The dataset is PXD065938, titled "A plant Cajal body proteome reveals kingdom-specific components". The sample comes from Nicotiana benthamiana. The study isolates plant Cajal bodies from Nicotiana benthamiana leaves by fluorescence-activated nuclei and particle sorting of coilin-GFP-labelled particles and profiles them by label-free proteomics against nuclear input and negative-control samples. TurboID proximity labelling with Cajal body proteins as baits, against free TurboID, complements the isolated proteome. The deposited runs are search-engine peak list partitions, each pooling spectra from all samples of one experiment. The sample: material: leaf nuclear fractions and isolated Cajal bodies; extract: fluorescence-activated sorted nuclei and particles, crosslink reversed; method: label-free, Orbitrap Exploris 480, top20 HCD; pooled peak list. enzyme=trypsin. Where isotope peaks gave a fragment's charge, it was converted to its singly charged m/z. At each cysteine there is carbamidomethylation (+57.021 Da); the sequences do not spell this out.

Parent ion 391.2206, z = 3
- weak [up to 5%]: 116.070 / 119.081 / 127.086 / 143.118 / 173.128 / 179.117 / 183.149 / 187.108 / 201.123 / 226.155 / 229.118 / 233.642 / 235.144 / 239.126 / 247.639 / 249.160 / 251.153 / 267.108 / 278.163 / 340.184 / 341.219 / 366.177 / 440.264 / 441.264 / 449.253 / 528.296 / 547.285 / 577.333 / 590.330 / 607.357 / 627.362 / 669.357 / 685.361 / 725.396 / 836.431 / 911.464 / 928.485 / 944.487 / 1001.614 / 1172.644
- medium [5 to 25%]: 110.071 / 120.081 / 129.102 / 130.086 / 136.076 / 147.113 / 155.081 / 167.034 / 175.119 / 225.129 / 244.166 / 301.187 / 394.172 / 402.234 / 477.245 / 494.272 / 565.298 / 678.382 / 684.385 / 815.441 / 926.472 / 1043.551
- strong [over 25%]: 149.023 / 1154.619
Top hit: KVEHIYTGPK
Posterior probability: 99%
Lower-ranked matches: -
Modifications: none; Calculated mass: 1170.6397 Da; Precursor error: +0.2 ppm; Explained intensity: 45%; Cleavages seen: 9 of 9; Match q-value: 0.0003; Measured neutral mass: 1170.640 Da; Order not fixed by the main ion series: none
Ions assigned:
147.113	y1
244.166	y2
301.187	y3
402.234	y4
565.298	y5
678.382	y6
815.441	y7
944.487	y8
1043.551	y9
494.272	b4
247.639	b4(2+)
607.357	b5
928.485	b8
129.102	y1-18
130.086	y1-17
226.155	y2-18
547.285	y5-18
926.472	y8-18
340.184	b3-17
477.245	b4-17
239.126	b4-17(2+)
590.330	b5-17
911.464	b8-17
366.177	internal VEH
110.071	imm(H)
136.076	imm(Y)